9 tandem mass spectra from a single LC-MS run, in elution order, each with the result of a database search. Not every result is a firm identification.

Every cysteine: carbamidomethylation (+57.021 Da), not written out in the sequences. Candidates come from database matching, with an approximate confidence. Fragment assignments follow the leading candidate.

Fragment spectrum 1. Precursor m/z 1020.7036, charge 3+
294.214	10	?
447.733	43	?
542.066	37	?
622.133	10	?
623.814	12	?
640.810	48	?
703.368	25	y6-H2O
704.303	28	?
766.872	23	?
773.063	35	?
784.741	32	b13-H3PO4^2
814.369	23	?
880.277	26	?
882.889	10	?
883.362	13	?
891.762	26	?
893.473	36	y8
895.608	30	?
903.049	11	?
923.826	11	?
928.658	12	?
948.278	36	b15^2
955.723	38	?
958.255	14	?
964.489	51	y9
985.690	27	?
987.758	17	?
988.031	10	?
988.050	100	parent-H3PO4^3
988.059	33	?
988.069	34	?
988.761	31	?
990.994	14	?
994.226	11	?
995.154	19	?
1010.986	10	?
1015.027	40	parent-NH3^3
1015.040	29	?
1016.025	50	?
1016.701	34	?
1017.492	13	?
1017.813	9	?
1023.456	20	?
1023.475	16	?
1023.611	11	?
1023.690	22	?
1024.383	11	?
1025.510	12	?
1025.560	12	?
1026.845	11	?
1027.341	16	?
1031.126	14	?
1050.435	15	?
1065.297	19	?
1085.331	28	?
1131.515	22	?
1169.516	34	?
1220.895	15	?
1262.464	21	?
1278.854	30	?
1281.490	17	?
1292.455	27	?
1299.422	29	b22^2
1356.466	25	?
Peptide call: NY(ph)AES(ph)DHSEDEDNDNNSATAEESTKK [20%]; NY(ph)AESDHSEDEDNDNNS(ph)ATAEESTKK [10%]; NY(ph)AESDHS(ph)EDEDNDNNSATAEESTKK [10%]; NYAES(ph)DHSEDEDNDNNS(ph)ATAEESTKK [5%]; other [55%]
The fragments leave the site open.

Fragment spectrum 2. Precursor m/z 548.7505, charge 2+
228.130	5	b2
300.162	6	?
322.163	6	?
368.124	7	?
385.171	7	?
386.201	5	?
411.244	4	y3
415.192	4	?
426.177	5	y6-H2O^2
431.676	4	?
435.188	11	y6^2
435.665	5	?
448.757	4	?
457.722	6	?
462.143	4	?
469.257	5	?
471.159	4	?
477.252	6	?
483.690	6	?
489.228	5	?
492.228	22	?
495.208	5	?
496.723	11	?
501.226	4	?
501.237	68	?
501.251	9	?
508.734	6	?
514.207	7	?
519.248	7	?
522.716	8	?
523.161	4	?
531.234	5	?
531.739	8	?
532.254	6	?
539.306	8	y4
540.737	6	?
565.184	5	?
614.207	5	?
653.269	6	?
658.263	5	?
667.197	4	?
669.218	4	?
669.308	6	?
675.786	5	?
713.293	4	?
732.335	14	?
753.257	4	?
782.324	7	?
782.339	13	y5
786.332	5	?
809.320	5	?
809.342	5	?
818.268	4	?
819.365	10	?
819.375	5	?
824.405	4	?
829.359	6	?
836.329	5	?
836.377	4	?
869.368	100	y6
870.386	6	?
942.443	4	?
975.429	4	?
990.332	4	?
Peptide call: NLSY(ph)QVHR [98%]
Elemental formula: C44H70N15O16P | Theoretical neutral mass: 1095.4863 Da | Protein's organism: Homo sapiens | Residues the ladder does not order: N1-L2, V6-R8

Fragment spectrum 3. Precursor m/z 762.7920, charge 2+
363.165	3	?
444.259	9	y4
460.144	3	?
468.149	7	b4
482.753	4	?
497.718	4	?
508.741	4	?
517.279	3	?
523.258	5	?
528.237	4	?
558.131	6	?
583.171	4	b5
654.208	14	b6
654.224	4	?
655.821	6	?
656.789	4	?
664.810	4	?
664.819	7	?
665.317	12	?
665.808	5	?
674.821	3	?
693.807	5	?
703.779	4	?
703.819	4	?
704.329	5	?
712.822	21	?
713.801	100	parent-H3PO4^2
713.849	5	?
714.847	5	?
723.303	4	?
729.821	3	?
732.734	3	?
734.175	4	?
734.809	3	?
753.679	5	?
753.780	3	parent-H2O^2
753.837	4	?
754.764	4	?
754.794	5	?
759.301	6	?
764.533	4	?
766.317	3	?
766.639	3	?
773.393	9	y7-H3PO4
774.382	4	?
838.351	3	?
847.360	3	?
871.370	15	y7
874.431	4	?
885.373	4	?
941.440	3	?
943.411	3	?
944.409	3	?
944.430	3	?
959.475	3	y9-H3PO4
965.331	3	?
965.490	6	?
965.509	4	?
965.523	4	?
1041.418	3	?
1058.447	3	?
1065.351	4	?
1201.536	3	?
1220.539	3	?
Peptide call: KGS(ph)DDAPYS(ph)PTAR [85%]; other [15%]
Elemental formula: C57H91N17O28P2 | Theoretical neutral mass: 1523.5695 Da | Protein's organism: Homo sapiens | Residues the ladder does not order: K1-D4, P7-S9, P10-R13

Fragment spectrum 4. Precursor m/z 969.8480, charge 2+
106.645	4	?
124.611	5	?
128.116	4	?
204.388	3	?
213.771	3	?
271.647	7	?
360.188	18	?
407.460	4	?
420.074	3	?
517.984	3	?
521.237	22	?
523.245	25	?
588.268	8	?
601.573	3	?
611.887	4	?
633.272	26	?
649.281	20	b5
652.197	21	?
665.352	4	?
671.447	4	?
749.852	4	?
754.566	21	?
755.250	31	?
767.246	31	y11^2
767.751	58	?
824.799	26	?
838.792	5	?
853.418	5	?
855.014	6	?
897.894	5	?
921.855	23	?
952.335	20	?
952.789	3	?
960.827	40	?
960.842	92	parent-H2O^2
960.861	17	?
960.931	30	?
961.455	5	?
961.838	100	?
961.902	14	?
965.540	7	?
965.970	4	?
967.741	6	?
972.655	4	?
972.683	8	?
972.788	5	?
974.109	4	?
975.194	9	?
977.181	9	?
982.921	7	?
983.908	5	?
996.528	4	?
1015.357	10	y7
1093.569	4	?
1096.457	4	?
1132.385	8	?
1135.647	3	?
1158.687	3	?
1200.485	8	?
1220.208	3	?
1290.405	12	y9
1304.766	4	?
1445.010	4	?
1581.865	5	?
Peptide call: EYINECDSDY(ph)HEER [50%]; EYINECDS(ph)DYHEER [5%]; other [45%]
The fragments leave the site open.

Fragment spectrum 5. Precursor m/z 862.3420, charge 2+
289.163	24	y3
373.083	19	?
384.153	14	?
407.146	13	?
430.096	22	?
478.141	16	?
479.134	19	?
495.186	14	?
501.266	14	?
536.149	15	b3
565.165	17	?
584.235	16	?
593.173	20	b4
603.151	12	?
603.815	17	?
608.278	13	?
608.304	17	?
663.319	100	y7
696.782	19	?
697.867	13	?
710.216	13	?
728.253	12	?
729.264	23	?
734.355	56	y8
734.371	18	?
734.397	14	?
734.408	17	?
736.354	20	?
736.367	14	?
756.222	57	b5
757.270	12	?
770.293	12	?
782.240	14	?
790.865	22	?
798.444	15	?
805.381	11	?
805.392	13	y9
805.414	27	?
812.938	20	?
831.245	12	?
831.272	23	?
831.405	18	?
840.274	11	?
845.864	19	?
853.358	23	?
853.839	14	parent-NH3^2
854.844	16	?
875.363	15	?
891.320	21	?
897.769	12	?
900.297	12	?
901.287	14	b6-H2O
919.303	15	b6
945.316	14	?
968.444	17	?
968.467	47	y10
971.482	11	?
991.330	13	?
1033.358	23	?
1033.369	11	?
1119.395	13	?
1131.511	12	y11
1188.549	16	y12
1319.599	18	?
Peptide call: YY(ph)EGYYAAGPGYGGR [50%]; Y(ph)YEGYYAAGPGYGGR [45%]
The fragments leave the site open.
Protein's organism: Homo sapiens

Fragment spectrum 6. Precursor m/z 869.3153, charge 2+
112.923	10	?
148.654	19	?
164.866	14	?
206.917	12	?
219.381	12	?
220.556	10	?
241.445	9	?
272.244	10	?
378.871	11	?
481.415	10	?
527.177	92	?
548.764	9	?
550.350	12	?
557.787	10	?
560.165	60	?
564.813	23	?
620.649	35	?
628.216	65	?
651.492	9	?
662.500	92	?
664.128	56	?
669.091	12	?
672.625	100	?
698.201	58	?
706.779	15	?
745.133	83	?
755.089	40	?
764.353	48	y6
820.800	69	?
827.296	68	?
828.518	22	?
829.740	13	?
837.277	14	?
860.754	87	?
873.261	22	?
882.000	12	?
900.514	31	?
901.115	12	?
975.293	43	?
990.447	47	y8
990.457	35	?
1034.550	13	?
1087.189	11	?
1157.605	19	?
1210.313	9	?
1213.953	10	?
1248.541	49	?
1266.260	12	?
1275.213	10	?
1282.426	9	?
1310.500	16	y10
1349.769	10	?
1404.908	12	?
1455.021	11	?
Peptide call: S(ph)PYCCPECGVLCR [75%]; SPY(ph)CCPECGVLCR [15%]
The fragments leave the site open.
Protein's organism: Homo sapiens

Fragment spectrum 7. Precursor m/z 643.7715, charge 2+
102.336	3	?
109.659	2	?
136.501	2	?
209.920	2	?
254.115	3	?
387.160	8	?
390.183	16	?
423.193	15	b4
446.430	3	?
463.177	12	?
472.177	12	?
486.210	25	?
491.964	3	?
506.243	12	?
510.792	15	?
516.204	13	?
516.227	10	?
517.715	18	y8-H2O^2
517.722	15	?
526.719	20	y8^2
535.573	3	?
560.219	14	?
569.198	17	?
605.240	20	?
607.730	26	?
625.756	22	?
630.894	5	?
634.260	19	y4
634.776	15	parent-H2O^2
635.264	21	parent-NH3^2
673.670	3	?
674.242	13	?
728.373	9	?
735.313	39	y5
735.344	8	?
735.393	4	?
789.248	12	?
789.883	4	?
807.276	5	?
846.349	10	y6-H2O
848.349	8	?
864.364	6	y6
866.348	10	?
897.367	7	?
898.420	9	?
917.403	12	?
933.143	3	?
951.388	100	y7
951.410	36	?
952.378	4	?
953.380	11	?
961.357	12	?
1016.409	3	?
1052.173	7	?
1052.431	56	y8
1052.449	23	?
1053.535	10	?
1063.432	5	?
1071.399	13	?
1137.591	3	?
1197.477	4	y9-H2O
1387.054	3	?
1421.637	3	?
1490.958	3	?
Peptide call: AYTSETY(ph)LMK [99%]
Elemental formula: C54H84N11O21PS | Theoretical neutral mass: 1285.5302 Da | Residues the ladder does not order: A1-Y2, Y7-K10

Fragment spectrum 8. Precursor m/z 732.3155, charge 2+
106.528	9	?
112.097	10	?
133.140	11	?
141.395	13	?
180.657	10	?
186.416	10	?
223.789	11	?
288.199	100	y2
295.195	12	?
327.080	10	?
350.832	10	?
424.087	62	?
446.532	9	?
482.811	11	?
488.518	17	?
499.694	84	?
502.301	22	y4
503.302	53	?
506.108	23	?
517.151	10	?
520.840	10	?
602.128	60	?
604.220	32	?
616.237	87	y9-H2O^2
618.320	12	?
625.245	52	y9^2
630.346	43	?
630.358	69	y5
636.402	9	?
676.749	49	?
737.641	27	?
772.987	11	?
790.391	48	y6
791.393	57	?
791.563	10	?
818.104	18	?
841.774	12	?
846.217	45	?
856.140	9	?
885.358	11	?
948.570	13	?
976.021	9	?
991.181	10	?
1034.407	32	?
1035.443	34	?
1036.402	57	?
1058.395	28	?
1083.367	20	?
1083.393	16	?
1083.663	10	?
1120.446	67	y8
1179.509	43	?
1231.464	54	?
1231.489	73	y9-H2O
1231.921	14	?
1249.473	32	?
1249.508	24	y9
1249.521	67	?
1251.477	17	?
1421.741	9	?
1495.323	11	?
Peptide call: TIESY(ph)CQDVLR [90%]; TIES(ph)YCQDVLR [10%]
The fragments leave the site open.
Elemental formula: C58H95N16O24PS | Theoretical neutral mass: 1462.6163 Da | Protein's organism: Homo sapiens | Residues the ladder does not order: T1-I2, S4-Y5, D8-V9, L10-R11

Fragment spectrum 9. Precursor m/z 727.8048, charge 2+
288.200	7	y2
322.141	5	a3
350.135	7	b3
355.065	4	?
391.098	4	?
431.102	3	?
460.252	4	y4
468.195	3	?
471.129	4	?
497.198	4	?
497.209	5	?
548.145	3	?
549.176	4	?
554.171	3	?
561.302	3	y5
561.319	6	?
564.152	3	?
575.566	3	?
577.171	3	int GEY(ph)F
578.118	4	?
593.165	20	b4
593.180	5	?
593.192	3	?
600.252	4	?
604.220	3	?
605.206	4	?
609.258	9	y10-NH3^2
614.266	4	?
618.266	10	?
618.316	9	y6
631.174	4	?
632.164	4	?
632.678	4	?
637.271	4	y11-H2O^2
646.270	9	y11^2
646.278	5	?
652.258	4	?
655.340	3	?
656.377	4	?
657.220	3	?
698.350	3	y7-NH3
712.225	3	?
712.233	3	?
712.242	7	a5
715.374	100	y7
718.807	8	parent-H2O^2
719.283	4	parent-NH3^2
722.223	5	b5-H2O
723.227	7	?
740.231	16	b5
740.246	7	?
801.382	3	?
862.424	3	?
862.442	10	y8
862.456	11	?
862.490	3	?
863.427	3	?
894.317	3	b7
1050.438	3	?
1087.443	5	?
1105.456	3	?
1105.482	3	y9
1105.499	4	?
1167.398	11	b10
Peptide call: YGEY(ph)FPGTGDLR [99%]
Elemental formula: C63H88N15O23P | Theoretical neutral mass: 1453.5915 Da | Residues the ladder does not order: G2-E3, G9-D10, L11-R12

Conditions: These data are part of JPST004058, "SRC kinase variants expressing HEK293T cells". Taxonomy: Homo sapiens. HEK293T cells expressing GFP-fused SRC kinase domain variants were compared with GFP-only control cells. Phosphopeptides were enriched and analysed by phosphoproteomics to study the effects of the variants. Experimental condition: strain: HEK293T; material: cell lysate; extract: TiO2 phosphopeptide enrichment. The enzyme used for digestion was trypsin.